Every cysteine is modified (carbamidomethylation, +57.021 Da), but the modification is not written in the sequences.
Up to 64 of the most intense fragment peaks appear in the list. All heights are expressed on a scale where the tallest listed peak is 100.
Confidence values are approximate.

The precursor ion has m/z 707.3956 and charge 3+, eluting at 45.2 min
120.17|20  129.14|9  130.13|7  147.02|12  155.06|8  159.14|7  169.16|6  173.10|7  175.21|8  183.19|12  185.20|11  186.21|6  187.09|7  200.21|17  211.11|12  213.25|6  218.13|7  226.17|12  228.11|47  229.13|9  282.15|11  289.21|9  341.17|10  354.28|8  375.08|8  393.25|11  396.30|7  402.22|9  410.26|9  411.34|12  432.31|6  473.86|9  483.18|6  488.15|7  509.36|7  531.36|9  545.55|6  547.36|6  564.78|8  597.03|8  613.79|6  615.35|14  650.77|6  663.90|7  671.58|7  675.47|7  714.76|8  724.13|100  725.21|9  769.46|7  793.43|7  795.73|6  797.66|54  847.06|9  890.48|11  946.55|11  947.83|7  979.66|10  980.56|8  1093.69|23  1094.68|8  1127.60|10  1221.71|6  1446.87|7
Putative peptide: LNLSVFPGAQGGPLMHVIAAK
ID confidence: 0.80
Not ruled out: INLSVFPGAQGGPLMHVIAAK (0.20)
Fragment matches for the leading candidate: 120.17 is Imm-F, 129.14 is y1-H2O, 147.02 is y1, 200.21 is a2 or y2-H2O, 211.11 is b2-NH3, 218.13 is y2, 228.11 is b2, 289.21 is y3, 341.17 is b3, 402.22 is y4, 410.26 is b4-H2O, 411.34 is b4-NH3, 509.36 is b5-H2O, 547.36 is y11++, 675.47 is y14++, 724.13 is y15++, 769.46 is y7, 797.66 is y16++, 847.06 is y17++, 890.48 is y18++, 979.66 is y9, 980.56 is y9 13C, 1093.69 is y11, 1094.68 is y11 13C, 1221.71 is y12, 1446.87 is y15

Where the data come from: Species of origin: Buchnera aphidicola str. APS (Acyrthosiphon pisum). Recorded for this sample: strain: APS (symbiont of Acyrthosiphon pisum); material: Buchnera cells isolated from pea aphids; host: Acyrthosiphon pisum line LSR1, 4th instar. Digestion protease: trypsin. Instrument | Orbitrap Fusion. MS2 resolution: low (0.5 m/z tolerance).